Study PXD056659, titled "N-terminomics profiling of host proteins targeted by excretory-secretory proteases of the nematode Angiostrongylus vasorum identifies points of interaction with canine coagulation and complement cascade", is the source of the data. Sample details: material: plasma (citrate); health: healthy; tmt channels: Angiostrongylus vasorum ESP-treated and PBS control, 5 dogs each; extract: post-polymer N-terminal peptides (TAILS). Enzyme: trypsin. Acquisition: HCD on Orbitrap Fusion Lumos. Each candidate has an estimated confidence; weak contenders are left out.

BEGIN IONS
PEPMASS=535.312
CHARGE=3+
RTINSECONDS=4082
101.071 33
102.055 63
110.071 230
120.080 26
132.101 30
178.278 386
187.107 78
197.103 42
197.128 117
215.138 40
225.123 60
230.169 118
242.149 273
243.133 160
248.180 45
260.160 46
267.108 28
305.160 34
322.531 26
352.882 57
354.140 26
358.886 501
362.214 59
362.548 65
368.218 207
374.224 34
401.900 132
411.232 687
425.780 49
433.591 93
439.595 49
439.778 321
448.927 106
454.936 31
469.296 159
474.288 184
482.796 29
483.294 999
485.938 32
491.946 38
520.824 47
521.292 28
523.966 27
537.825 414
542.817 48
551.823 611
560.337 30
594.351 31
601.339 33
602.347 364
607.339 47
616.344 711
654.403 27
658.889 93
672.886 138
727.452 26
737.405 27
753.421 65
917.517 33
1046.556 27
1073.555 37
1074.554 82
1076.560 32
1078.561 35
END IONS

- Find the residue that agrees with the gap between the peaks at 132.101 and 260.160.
  The residue matching the gap of 128.059 is glutamine (Q), residue mass 128.059.

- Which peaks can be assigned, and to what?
  132.101 = y1; 260.160 = y2; 374.224 = b2; 521.292 = b3; 439.778 = b4++; 483.294 = b5++; 551.823 = b6++; 616.344 = b7++; 672.886 = b8++; 242.149 = y2-H2O; 243.133 = y2-NH3; 474.288 = b5-H2O++; 542.817 = b6-H2O++; 607.339 = b7-H2O++; 267.108 = HE internal; 354.140 = SHE internal; 101.071 = imm Q; 102.055 = imm E; 110.071 = imm H; 120.080 = imm F; 230.169 = whole tag

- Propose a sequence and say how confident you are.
  (+229.16)-SGFK(+229.16)SHELQL (confidence 0.99)

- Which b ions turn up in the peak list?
  b2, b3, b4, b5, b6, b7 and b8.